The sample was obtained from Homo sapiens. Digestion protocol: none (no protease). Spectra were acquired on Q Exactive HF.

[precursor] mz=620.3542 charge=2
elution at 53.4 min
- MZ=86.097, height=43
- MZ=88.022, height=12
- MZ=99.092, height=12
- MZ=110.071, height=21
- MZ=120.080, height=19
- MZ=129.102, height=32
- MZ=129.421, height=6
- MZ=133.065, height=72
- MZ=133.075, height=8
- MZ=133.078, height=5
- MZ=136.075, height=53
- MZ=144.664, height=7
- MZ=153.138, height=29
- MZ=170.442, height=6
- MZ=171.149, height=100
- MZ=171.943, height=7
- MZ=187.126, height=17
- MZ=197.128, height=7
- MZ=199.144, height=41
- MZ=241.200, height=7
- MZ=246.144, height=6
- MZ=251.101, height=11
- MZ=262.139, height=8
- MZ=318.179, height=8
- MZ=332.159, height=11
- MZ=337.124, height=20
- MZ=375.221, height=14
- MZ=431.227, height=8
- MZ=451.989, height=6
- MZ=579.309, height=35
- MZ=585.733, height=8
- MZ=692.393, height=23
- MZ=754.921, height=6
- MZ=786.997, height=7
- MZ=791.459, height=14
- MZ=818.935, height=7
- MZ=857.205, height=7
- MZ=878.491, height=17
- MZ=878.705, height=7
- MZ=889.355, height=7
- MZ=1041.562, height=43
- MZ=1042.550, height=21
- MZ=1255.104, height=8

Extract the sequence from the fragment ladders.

The neutral mass is 1238.694 Da for the 2+ precursor at m/z 620.3542.

y ions: C-terminus first, starting mass water plus a proton (19.018):
y2 262.139: +243.121 = perhaps D + K, or R + S (order unknown)
y3 375.221: +113.082 = L/I
y5 579.309: +204.088 = perhaps F + G (order unknown)
y6 692.393: +113.084 = L/I
y7 791.459: +99.066 = V
y8 878.491: +87.032 = S
y9 1041.562: +163.071 = Y
Last y ion to MH+: 198.14 = a mass that would fit V + V

Combined: [198.14 Da]YSVL[204.088 Da]L[243.121 Da]. These steps give only the mass of each gap. L is written for L/I.

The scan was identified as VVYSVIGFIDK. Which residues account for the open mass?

VV accounts for the 198.14 gap (calc. 198.137).
GF accounts for the 204.088 gap (calc. 204.090).
DK accounts for the 243.121 gap (calc. 243.122).
Peptide mass: 1238.691 Da (calculated).

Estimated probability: 99%
Labelled peaks:
| m/z | ion |
|---|---|
| 86.097 | L/I immonium |
| 120.080 | F immonium |
| 129.102 | y1-H2O |
| 136.075 | Y immonium |
| 171.149 | a2 |
| 199.144 | b2 |
| 251.101 | YS internal |
| 262.139 | y2 |
| 318.179 | IGF internal |
| 375.221 | y3 |
| 431.227 | b4-H2O |
| 579.309 | y5 |
| 692.393 | y6 |
| 791.459 | y7 |
| 878.491 | y8 |
| 1041.562 | y9 |